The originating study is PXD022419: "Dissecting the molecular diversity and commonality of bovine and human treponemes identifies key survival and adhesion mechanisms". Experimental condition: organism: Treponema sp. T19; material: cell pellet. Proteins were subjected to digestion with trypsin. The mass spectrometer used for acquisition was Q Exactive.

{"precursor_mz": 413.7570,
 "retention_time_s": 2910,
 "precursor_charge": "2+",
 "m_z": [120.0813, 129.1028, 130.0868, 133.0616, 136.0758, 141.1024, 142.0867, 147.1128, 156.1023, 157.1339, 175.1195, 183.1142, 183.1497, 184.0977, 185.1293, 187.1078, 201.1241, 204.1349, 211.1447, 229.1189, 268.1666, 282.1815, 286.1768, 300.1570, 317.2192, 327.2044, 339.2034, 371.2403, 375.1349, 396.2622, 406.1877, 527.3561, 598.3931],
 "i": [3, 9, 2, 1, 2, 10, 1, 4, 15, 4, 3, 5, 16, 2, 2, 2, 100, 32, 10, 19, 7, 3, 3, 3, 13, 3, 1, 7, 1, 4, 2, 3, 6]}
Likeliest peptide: DIAIPLGK (confident)
Monoisotopic mass: 825.4960 Da
Error: +4.2 ppm
Matched intensity: 80%
Backbone bonds with an ion: 5 of 7
Protein match: RNA-binding protein KhpB N-terminal domain-containing protein (HMPREF9195_00322, A0AA87TH49)
Residues: 322-329
Precursor neutral mass: 825.499 Da
Residues the ladder does not order: D1-I2, I4-P5
Identified fragments: a_2 201.1241, y_2 204.1349, b_2 229.1189, internal-IP-CO 183.1497, y_3 317.2192, internal-IP 211.1447, y_1-H2O 129.1028, internal-PLG 268.1666, y_6 598.3931, y_4-H2O 396.2622, y_1 147.1128, internal-IA-CO 157.1339, b_3 300.1570, internal-AIP 282.1815, y_5 527.3561, internal-IA 185.1293, y_1-NH3 130.0868, y_2-NH3 187.1078